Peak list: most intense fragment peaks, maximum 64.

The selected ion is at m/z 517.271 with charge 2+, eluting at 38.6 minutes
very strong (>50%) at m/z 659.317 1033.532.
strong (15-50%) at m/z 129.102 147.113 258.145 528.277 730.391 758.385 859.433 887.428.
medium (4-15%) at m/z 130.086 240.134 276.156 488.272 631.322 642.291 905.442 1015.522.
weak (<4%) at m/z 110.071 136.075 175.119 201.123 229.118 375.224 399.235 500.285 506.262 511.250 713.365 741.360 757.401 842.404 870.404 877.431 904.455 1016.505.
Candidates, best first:
- RIEEMVEK [99%]
Modified residues: none
Formula: C43H76N12O15S
Explained intensity: 92%
Cleavages seen: 6 of 7
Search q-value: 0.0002
Precursor neutral mass: 1032.527 Da
Residues the ladder does not order: I2-E3
Peak annotations: 129.102 is y1-H2O, 130.086 is y1-NH3, 147.113 is y1, 201.123 is internal VE-CO, 229.118 is internal VE, 258.145 is y2-H2O, 276.156 is y2, 375.224 is y3, 399.235 is b3, 500.285 is a4, 506.262 is y4, 511.250 is b4-NH3, 528.277 is b4, 631.322 is a5, 642.291 is b5-NH3, 659.317 is b5, 730.391 is a6, 741.360 is b6-NH3, 758.385 is b6, 859.433 is a7, 870.404 is b7-NH3, 877.431 is y7, 887.428 is b7, 1033.532 is parent

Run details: Digestion of the proteins employed trypsin. Spectrometer: Orbitrap Exploris 480.